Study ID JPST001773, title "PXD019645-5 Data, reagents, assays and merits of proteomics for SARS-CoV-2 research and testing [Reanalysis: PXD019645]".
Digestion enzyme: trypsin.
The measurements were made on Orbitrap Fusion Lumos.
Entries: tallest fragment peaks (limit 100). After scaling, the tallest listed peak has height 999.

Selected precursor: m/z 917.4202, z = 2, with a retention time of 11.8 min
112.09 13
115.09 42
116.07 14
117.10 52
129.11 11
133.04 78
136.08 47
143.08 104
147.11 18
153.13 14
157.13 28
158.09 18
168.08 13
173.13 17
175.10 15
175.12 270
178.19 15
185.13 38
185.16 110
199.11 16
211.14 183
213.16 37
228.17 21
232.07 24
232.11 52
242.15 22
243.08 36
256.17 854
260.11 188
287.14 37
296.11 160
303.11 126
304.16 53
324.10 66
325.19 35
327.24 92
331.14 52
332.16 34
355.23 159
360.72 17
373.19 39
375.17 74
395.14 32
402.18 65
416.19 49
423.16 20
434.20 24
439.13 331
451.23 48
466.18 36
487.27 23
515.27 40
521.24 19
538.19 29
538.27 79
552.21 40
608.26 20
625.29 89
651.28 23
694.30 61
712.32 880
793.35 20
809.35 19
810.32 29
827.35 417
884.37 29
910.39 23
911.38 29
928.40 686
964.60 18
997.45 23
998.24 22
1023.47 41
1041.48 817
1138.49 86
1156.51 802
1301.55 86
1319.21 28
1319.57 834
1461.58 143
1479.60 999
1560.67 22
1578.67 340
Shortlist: {"AAIVC[+57.0215]YDLTDSSSFER": "confident, 99%"}
Mass error: +0.4 ppm
Matched intensity: 88%
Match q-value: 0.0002
What each peak is: Imm-R-NH3 at 112.09 | a2 at 115.09 | Imm-R at 129.11 | Imm-C(cam) at 133.04 | Imm-Y at 136.08 | b2 at 143.08 | int(AI-CO) at 157.13 | y1-NH3 at 158.09 | y1 at 175.12 | int(AI) at 185.13 | int(IV-CO) at 185.16 | int(IV) at 213.16 | a3 at 228.17 | int(VC[+57.0215]-CO) at 232.11 | b3 at 256.17 | int(VC[+57.0215]) at 260.11 | y2-NH3 at 287.14 | int(C[+57.0215]Y-CO) at 296.11 | y2 at 304.16 | int(C[+57.0215]Y) at 324.10 | a4 at 327.24 | b4 at 355.23 | int(IVC[+57.0215]) at 373.19 | y3-NH3 at 434.20 | int(C[+57.0215]YD) at 439.13 | y3 at 451.23 | a5 at 487.27 | b5 at 515.27 | int(C[+57.0215]YDL) at 552.21 | y5-NH3 at 608.26 | y5 at 625.29 | y11-H2O 2+ at 651.28 | y6 at 712.32 | b7 at 793.35 | y7-NH3 at 810.32 | y7 at 827.35 | y8-H2O at 910.39 | y8 at 928.40 | y9-H2O at 1023.47 | y9 at 1041.48 | y10-H2O at 1138.49 | y10 at 1156.51 | y11-H2O at 1301.55 | y11 at 1319.57 | y12-H2O at 1461.58 | y12 at 1479.60 | y13-H2O at 1560.67 | y13 at 1578.67